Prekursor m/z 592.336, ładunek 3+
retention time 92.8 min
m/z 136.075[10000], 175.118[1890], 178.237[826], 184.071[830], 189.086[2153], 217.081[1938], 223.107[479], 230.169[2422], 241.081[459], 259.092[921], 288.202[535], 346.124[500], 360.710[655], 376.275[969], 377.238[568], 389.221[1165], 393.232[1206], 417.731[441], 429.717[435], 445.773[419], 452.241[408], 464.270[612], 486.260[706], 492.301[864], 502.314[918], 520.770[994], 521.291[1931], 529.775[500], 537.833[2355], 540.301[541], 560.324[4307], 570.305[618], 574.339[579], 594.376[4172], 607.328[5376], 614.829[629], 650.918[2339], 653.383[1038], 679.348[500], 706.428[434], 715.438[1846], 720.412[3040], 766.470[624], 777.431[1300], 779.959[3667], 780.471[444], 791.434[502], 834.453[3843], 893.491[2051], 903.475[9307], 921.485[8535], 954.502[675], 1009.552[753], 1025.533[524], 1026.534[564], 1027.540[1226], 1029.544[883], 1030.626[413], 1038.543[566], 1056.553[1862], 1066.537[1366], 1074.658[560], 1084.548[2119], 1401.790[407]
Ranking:
  SEEEILAINK(tmt)PFR | near certain, 99%
Modified residues: a TMT 6/10/11-plex tag on K10; Calculated monoisotopic mass: 1773.9828 Da; Intensity explained: 24%; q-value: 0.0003; Protein: Carboxylic ester hydrolase (CES2, A0ABI7W7D5); Position in protein: 315-327; Taxon: Felis catus; Neutral mass: 1773.986 Da; Residues whose order the peaks leave open: S1-E2, N9-F12
Identified fragments:
m/z 136.075[10000] ?, 175.118[1890] y(1), 178.237[826] ?, 184.071[830] ?, 189.086[2153] a(2), 217.081[1938] b(2), 223.107[479] ?, 230.169[2422] cleaved tag, 241.081[459] ?, 259.092[921] ?, 288.202[535] ?, 346.124[500] b(3), 360.710[655] ?, 376.275[969] ?, 377.238[568] ?, 389.221[1165] ?, 393.232[1206] ?, 417.731[441] ?, 429.717[435] ?, 445.773[419] y(5)++, 452.241[408] ?, 464.270[612] ?, 486.260[706] ?, 492.301[864] ?, 502.314[918] y(6)++, 520.770[994] ?, 521.291[1931] ?, 529.775[500] ?, 537.833[2355] y(7)++, 540.301[541] ?, 560.324[4307] ?, 570.305[618] ?, 574.339[579] ?, 594.376[4172] y(8)++, 607.328[5376] ?, 614.829[629] ?, 650.918[2339] y(9)++, 653.383[1038] ?, 679.348[500] ?, 706.428[434] y(10)-H2O++, 715.438[1846] y(10)++, 720.412[3040] ?, 766.470[624] ?, 777.431[1300] ?, 779.959[3667] y(11)++, 780.471[444] ?, 791.434[502] ?, 834.453[3843] ?, 893.491[2051] ?, 903.475[9307] ?, 921.485[8535] ?, 954.502[675] ?, 1009.552[753] ?, 1025.533[524] ?, 1026.534[564] ?, 1027.540[1226] ?, 1029.544[883] ?, 1030.626[413] ?, 1038.543[566] ?, 1056.553[1862] ?, 1066.537[1366] ?, 1074.658[560] y(7), 1084.548[2119] ?, 1401.790[407] ?

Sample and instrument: The specimen is from Felis catus. Experimental condition: material: kidney cortex. Protease for the digest: trypsin. Instrument for these spectra: Orbitrap Fusion Lumos.